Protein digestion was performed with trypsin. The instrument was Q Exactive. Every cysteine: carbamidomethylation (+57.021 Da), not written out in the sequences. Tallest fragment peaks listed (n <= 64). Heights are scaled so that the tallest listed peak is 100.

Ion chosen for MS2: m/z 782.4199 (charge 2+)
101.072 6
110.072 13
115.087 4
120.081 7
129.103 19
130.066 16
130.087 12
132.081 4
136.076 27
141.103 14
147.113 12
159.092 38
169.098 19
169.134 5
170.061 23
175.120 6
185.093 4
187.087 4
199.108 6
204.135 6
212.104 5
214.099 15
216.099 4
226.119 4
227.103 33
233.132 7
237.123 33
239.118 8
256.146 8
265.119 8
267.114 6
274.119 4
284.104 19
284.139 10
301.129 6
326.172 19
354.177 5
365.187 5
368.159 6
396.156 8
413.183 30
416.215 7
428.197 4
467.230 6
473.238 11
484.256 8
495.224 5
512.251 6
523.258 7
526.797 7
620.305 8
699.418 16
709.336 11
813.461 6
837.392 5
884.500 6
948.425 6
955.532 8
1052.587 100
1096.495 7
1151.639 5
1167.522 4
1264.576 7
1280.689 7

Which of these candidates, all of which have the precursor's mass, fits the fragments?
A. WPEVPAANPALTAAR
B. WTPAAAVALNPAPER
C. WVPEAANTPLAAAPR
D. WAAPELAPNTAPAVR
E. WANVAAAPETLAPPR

The answer is WPEVPAANPALTAAR, option A. b and y ions with a match: 12 for A, 1 for B, 4 for C, 1 for D and 1 for E.

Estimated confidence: near certain
Peaks accounted for: 159.09 = immonium W, 175.12 = y1, 256.15 = a2, 284.14 = b2, 326.17 = internal PEV, 354.18 = internal PAAN, 413.18 = b3, 484.26 = a4, 512.25 = b4, 526.80 = y11^2, 699.42 = y7, 813.46 = y8, 884.50 = y9, 955.53 = y10, 1052.59 = y11, 1151.64 = y12, 1280.69 = y13